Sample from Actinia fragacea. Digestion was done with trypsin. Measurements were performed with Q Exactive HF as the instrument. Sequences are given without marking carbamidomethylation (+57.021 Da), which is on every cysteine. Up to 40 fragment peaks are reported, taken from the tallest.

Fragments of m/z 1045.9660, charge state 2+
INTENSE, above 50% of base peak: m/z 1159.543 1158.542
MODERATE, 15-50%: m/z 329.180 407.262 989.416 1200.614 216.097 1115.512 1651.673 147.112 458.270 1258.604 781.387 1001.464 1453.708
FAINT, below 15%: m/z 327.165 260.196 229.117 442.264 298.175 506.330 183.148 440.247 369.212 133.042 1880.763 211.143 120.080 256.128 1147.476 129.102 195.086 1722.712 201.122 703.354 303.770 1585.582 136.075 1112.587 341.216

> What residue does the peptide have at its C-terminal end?
K = lysine.

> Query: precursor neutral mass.
Neutral mass = 2 × (m/z − 1.00728) = 2089.917 Da.

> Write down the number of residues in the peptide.
The peptide is 18 residues long.

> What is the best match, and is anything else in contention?
* LPSAACDNFNGYCDVFLK | firm, 99%

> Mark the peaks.
120.080 → imm. F
129.102 → y1-H2O
133.042 → imm. C(cam)
136.075 → imm. Y
147.112 → y1
183.148 → a2
211.143 → b2
256.128 → int(PSA)
260.196 → y2
298.175 → b3
327.165 → int(PSAA)
341.216 → a4
369.212 → b4
407.262 → y3
440.247 → b5
506.330 → y4
781.387 → y6
989.416 → y17++
1001.464 → y8
1115.512 → y9
1147.476 → b11
1585.582 → b14
1651.673 → y13
1722.712 → y14
1880.763 → y16

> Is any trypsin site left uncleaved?
There are none.

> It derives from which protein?
ADAM10 endopeptidase (LOC116308772, A0A6P8J5X0, Actinia tenebrosa), residues 621 to 638.

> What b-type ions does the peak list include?
b2, b3, b4, b5, b11 and b14.